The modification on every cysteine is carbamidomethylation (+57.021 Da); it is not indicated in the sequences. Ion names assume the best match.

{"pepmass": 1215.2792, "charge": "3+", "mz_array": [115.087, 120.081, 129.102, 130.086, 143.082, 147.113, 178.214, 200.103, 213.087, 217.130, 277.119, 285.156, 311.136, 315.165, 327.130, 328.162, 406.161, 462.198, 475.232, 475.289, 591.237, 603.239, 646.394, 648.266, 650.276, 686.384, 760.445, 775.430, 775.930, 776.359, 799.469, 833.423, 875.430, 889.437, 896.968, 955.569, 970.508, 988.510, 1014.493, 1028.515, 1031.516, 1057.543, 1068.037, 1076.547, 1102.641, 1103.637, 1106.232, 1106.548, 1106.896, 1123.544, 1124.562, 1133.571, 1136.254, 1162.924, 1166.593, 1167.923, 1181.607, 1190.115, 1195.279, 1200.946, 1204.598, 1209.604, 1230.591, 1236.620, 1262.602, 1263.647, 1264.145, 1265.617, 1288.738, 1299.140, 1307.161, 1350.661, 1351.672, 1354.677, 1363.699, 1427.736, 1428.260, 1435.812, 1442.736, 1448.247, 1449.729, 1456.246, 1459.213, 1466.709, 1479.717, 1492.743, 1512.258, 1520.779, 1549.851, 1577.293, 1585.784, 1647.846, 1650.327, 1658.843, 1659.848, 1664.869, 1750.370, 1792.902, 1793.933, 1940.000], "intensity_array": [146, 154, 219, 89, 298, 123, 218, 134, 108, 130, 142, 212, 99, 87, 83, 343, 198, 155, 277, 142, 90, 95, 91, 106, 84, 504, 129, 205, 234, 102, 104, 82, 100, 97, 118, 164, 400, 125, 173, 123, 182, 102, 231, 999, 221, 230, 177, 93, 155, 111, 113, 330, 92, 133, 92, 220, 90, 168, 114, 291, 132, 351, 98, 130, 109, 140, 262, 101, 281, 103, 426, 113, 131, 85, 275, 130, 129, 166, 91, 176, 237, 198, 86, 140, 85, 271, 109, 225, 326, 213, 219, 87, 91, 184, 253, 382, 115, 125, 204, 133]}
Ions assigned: y18^2 = 1076.547; y6 = 686.384; y22^2 = 1307.161; y16^2 = 970.508; y14 = 1664.869; precursor-NH3^3 = 1209.604; y19^2 = 1133.571; y13 = 1549.851; y11 = 1288.738; y23^2 = 1363.699; b13 = 1492.743; y21^2 13C = 1264.145; y13^2 13C = 775.930; y18-NH3^2 = 1068.037; y9 13C = 1103.637; y26^2 = 1520.779; y9 = 1102.641; y1-H2O = 129.102; y13^2 = 775.430; internal Q[Deamidated]FE = 406.161; y25^2 = 1456.246; y28^2 = 1658.843; b9 = 1031.516; y28^3 = 1106.232; b9-NH3 = 1014.493; y20^2 = 1190.115; y12 = 1435.812; y8 = 955.569; y28^3 13C2 = 1106.896; immonium F = 120.081; internal Q[Deamidated]F = 277.119; y4 = 475.289; y21^2 = 1263.647; y16 = 1940.000; y24^2 = 1427.736; y24^2 13C = 1428.260; y1 = 147.113; y15^2 = 896.968; y19-H2O^2 = 1124.562; y26-NH3^2 = 1512.258; b22-H2O^2 = 1262.602; internal PD = 213.087; y7 = 799.469; b11 = 1265.617; internal PDFQD = 603.239; y28^3 13C = 1106.548; y28-NH3^2 = 1650.327; y20-NH3^2 = 1181.607; y1-NH3 = 130.086; internal EGK = 315.165; y14-NH3 = 1647.846; b25^2 = 1479.717; internal NPD = 327.130
Top candidate: [Acetyl]-VGQ[Deamidated]FEEGKLSFLNPDFQDNFSVFRLPNTNLK
Match probability: 98%
Modified residues: acetylation on the N-terminus and deamidation on Q3; Calculated mass: 3642.7995 Da; Precursor mass error: +4.5 ppm; Share of listed intensity explained: 61%; Bonds covered: 22 of 30; Stretches of unproven order: V1-Q3, F4-E5, P14-D15, S21-V22, P26-N27, T28-L30

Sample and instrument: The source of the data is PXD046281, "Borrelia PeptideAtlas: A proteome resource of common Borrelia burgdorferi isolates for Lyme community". Biological source: Borreliella burgdorferi. Sample details: run type: fraction series; strain: B31-5A4; extract: total proteome, high pH reversed-phase fractionation; fraction: fraction 11.